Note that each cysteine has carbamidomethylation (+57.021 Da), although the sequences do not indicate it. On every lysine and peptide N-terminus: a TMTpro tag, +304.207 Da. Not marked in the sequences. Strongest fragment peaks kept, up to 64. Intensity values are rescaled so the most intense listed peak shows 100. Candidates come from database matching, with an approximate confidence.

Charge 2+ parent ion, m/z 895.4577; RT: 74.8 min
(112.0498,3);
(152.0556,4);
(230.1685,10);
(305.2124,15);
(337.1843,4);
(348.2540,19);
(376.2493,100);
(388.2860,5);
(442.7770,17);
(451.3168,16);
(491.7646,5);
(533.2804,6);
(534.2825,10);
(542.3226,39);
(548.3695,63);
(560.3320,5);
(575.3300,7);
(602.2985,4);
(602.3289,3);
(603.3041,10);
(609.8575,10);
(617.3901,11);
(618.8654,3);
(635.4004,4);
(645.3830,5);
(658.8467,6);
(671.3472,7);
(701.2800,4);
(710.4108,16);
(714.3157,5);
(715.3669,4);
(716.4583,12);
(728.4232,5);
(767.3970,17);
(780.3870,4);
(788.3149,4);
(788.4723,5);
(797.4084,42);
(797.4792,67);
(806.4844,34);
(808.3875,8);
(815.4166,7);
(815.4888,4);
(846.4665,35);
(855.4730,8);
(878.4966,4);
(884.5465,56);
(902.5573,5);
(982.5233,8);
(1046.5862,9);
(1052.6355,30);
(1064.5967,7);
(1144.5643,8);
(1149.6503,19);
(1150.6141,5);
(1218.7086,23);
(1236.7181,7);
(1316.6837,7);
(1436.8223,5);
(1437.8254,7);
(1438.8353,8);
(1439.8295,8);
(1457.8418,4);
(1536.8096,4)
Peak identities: 451.3168 is y1, 548.3695 is y2, 715.3669 is y3, 982.5233 is y6, 491.7646 is y6 2+, 1150.6141 is y8, 376.2493 is b1, 808.3875 is b5, 617.3901 is y3-H3PO4, 716.4583 is y4-H3PO4, 797.4084 is y4-NH3, 884.5465 is y6-H3PO4, 442.7770 is y6-H3PO4 2+, 1052.6355 is y8-H3PO4, 1316.6837 is y10-H3PO4, 658.8467 is y10-H3PO4 2+, 542.3226 is b3-H3PO4, 710.4108 is b5-H3PO4, 878.4966 is b7-H3PO4, 1144.5643 is b9-H3PO4, 348.2540 is a1, 846.4665 is precursor-H3PO4 2+, 337.1843 is int PAPA, 305.2124 is intact tag
Candidate peptides:
- APS[+79.9663]PAPAVS[+79.9663]PK (99%)
PTMs: phosphorylation on S3 and phosphorylation on S9 | Elemental formula: C62[13C]14H128N14[15N]4O26P2 | Precursor error: -3.6 ppm | Share of listed intensity explained: 59% | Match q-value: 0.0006 | Precursor neutral mass: 1788.901 Da | Residues the ladder does not order: P2-S3, P4-A5, P6-V8

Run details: Recorded for this sample: fraction: 1. The proteins underwent trypsin digestion. The fragmentation method was HCD.